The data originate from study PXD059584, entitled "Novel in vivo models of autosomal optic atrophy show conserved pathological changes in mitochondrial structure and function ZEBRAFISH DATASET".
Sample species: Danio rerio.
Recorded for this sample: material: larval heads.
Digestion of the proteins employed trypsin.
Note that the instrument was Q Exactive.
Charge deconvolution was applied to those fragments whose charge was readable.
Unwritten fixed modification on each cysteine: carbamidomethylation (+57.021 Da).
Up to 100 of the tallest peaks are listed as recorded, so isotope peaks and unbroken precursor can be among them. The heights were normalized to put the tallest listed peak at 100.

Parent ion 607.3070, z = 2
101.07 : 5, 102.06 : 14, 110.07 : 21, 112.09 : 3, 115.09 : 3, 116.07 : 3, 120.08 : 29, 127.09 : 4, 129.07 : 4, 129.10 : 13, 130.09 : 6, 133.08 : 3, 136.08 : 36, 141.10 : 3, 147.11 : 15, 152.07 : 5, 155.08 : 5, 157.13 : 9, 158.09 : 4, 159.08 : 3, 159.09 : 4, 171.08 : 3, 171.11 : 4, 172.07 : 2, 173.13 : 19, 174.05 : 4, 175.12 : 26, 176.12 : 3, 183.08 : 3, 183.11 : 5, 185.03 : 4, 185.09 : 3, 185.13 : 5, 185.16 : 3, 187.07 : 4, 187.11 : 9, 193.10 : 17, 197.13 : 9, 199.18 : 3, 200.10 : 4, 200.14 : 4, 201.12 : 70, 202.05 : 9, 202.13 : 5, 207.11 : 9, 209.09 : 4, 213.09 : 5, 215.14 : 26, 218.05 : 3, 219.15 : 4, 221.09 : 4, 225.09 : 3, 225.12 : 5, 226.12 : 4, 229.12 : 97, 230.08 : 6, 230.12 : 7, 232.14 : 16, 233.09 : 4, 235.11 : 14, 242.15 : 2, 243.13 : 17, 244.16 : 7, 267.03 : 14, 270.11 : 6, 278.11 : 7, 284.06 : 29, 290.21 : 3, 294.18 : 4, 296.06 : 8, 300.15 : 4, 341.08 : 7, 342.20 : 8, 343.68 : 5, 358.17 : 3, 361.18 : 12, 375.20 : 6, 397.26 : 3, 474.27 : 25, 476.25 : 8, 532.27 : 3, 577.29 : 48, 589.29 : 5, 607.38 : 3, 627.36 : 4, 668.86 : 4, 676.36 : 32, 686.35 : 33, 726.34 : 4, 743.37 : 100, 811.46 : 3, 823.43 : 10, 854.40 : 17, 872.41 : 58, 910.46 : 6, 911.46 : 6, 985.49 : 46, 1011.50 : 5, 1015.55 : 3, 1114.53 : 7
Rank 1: VEIEGPDIEGR (very strong, 99%)
Formula: C51H84N14O20 | Calculated mass: 1212.5986 Da | Matched intensity: 54% | Protein match: AHNAK nucleoprotein (ahnak, F1QZ50) | Species: Danio rerio | Order not fixed by the main ion series: none
Peak assignments:
- 175.12: y1 +R
- 232.14: y2 +G
- 361.18: y3 +E
- 474.27: y4 +I
- 589.29: y5 +D
- 686.35: y6 +P
- 343.68: y6(2+)
- 743.37: y7 +G
- 872.41: y8 +E
- 985.49: y9 +I
- 1114.53: y10 +E
- 229.12: b2 +VE
- 342.20: b3 +I
- 158.09: y1-NH3
- 726.34: y7-NH3
- 854.40: y8-H2O
- 201.12: a2
- 127.09: int(GP-CO)
- 155.08: int(GP)
- 159.08: int(EG-CO)
- 185.09: int(PD-CO)
- 187.07: int(EG)
- 213.09: int(PD)
- 215.14: int(EI-CO)
- 225.12: int(EI-H2O)
- 243.13: int(EI)
- 270.11: int(GPD)
- 300.15: int(IEG)
- 102.06: imm. E
- 112.09: imm. R-NH3
- 176.12: y1 M+1
- 202.13: a2 M+1
- 230.12: b2 M+1